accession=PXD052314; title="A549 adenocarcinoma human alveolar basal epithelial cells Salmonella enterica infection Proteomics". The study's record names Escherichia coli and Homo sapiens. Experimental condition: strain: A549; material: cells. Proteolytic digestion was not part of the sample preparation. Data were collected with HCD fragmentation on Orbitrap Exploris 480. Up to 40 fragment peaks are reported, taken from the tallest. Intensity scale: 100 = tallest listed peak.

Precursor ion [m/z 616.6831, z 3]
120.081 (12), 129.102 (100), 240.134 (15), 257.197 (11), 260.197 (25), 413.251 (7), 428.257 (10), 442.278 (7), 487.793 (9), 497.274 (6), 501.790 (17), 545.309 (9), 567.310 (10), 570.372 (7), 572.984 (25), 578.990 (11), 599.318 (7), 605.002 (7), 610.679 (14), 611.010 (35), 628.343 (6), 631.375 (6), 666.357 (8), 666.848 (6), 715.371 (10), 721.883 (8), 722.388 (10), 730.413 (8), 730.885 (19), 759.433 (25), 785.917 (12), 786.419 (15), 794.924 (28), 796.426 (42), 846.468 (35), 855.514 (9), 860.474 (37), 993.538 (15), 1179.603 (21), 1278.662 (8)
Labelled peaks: 120.08 -> immonium F, 129.10 -> b2++, 257.20 -> b2+, 260.20 -> y2+, 413.25 -> internal GQKV, 428.26 -> b8++, 442.28 -> b4+, 497.27 -> y9++, 501.79 -> b9++, 545.31 -> b10++, 570.37 -> b5+, 610.68 -> precursor-H2O+++, 611.01 -> precursor-NH3+++, 631.38 -> y5+, 666.36 -> b13++, 721.88 -> b14-NH3++, 722.39 -> b14-NH3++ M+1, 730.41 -> b14++, 759.43 -> y7+, 785.92 -> b15-H2O++, 786.42 -> b15-NH3++, 794.92 -> b15++, 796.43 -> y15++, 846.47 -> y8+, 855.51 -> b8+, 860.47 -> y16++, 993.54 -> y9+, 1179.60 -> y11+, 1278.66 -> y12+
Ranking: {"KKGQKVGEFSGANKEKL": 0.99}
Mods: none
Theoretical neutral mass: 1847.0265 Da
Precursor error: +0.5 ppm
Matched intensity: 81%
Bond coverage: 12 of 16
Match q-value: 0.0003
From protein: Thioredoxin (TXN, P10599)
Protein positions: 81-97
Taxon: Homo sapiens
Precursor neutral mass: 1847.027 Da
Order taken from the database: G3-Q4, G7-E8, G11-A12, K16-L17